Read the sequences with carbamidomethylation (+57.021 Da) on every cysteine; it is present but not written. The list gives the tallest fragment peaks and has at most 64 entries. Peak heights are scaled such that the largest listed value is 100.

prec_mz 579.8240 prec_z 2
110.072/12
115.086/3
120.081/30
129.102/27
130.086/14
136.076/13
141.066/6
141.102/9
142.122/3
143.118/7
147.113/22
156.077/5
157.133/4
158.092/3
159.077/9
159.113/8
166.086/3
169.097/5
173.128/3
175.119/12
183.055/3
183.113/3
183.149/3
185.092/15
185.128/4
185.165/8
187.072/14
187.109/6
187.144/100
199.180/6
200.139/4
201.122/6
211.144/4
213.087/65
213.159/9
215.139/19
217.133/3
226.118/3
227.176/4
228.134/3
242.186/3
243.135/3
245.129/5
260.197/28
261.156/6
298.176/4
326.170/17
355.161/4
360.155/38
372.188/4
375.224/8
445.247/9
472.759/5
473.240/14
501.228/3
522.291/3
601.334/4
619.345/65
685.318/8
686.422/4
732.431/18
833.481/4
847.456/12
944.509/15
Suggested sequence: TLPDIPFDLK [99%]
Formula: C55H87N11O16; Calculated monoisotopic mass: 1157.6332 Da; Precursor mass error: +0.2 ppm; Bonds covered: 8 of 9; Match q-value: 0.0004; Neutral mass: 1157.633 Da
What each peak is: 187.14: a2, 213.09: int PD, 619.35: y5, 360.16: int PFD, 120.08: immonium F, 260.20: y2, 129.10: y1-H2O, 147.11: y1, 215.14: b2, 732.43: y6, 326.17: int LPD, 185.09: int PD-CO, 944.51: y8, 130.09: y1-NH3, 473.24: int DIPF, 847.46: y7, 685.32: int PDIPFD, 375.22: y3, 472.76: y8(2+), 245.13: int PF, 211.14: int LP, 601.33: y5-H2O, 522.29: y4, 242.19: y2-H2O, 183.15: int LP-CO, 217.13: int PF-CO

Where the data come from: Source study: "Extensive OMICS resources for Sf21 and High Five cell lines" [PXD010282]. The study covers Spodoptera frugiperda and Trichoplusia ni. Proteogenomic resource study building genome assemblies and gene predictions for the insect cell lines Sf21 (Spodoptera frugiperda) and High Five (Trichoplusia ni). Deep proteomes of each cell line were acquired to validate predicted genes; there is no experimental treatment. Conditions of this sample: strain: Sf21; material: cells; extract: tryptic peptides, high pH reversed-phase prefractionated; method: MaxQuant Andromeda peak list, HCD FTMS. Protease: trypsin. Fragments with a clear isotope pattern were recalculated as singly charged ions.